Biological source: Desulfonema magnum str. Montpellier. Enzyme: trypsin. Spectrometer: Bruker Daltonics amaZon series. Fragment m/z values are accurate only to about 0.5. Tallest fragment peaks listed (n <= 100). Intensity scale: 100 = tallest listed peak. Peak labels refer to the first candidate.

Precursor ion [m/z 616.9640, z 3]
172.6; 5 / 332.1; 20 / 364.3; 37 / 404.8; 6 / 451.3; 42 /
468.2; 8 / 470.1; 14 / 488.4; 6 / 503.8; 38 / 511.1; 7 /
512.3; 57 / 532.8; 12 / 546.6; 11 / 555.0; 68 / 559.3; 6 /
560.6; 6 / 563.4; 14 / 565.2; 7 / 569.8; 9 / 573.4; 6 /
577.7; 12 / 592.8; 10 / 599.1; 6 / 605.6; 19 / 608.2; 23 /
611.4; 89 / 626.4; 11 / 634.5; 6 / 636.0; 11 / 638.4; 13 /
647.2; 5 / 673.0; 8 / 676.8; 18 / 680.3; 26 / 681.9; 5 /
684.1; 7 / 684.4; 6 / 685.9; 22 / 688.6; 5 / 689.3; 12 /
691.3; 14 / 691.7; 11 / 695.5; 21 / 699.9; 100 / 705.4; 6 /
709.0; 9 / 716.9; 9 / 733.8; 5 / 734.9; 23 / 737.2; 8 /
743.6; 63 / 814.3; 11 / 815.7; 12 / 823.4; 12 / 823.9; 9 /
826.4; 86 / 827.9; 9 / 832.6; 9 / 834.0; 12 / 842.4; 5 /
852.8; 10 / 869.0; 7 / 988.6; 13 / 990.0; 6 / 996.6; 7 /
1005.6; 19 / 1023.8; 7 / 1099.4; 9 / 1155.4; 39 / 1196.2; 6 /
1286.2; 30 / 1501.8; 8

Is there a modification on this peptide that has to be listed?
Reportable modification: yes; carbamidomethylation on C14.

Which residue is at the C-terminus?
K = lysine.

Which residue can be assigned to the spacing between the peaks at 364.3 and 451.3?
The separation is 87.0, consistent with serine (S) at residue mass 87.0.

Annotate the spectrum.
y3 364.3 | y4 451.3 | y6 695.5 | y7 826.4 | y14++ 827.9 | b9++ 512.3 | b10++ 577.7 | b12++ 699.9 | b13++ 743.6 | b14++ 823.4 | b9-H2O 1005.6 | b11-H2O++ 634.5 | precursor-H2O+++ 611.4

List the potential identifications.
GHFQPNQTIMMLSC(cam)GK
Reliability: near certain, 99%
Runners-up: none in contention

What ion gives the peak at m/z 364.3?
At m/z 364.3: y3, corresponding to the last 3 residues (CGK), charge 1+.